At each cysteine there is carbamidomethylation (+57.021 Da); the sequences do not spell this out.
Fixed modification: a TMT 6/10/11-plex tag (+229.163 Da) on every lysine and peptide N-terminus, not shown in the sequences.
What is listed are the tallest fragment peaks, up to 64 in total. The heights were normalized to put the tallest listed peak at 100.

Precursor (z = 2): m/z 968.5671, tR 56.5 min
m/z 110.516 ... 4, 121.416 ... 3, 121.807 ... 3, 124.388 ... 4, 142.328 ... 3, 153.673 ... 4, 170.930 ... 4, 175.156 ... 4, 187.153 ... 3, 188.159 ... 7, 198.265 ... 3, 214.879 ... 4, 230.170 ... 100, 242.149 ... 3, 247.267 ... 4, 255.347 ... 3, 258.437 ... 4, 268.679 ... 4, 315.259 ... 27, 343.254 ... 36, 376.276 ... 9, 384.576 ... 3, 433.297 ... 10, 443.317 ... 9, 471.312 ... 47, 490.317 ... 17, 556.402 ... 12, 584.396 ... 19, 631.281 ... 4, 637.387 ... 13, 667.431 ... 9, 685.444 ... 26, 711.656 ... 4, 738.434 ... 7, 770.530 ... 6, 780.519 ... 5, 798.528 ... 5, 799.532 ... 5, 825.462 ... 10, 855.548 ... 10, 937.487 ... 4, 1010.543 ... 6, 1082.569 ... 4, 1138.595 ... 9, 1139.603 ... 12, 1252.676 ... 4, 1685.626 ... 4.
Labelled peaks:
376.276 → y1
433.297 → y2
490.317 → y3
637.387 → y4
738.434 → y5
825.462 → y6
1010.543 → y8
1138.595 → y10
343.254 → b1
471.312 → b2
584.396 → b3
685.444 → b4
798.528 → b5
855.548 → b6
667.431 → b4-H2O
780.519 → b5-H2O
315.259 → a1
443.317 → a2
556.402 → a3
770.530 → a5
242.149 → QL internal
230.170 → tag ion
1139.603 → y10 iso1
Candidate peptides:
1. IQLTIGAGQSTFGGK, probability 0.99
Chemical formula: C81[13C]8H148N20[15N]2O25
Calculated monoisotopic mass: 1935.1195 Da
Precursor mass error: +0.1 ppm
Explained intensity: 81%
Bonds covered: 13 of 14
Neutral mass: 1935.120 Da

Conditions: For digestion, trypsin was used.